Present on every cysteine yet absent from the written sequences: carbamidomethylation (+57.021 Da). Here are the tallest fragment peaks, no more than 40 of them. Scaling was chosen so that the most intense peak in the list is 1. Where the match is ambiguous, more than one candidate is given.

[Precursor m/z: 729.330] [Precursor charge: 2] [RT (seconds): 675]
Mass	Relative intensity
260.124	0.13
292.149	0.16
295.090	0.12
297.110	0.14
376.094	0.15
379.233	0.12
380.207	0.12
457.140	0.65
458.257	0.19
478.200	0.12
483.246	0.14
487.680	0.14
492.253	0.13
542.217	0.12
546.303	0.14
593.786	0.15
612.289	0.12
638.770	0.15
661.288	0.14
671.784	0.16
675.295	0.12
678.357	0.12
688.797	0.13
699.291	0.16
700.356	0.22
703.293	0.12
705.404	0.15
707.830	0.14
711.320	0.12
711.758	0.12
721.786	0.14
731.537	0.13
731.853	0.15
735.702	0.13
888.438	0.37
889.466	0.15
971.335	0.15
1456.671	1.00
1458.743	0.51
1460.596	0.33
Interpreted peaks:
  260.124 internal-AST
  297.110 y2
  457.140 y3
  492.253 b10-H2O^2
  612.289 b6-NH3
  700.356 b7
  888.438 b9
Sequence: KAATEQASTICDY (confidence 0.70); or something else (confidence 0.30)

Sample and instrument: Organism of origin: Akkermansia muciniphila ATCC BAA-835. Sample details: strain: ATCC BAA-835; treatment: monoculture; medium: BHI base medium; material: cell pellet; time: 24 h. The enzyme used for digestion was trypsin. Instrument for these spectra: timsTOF Pro.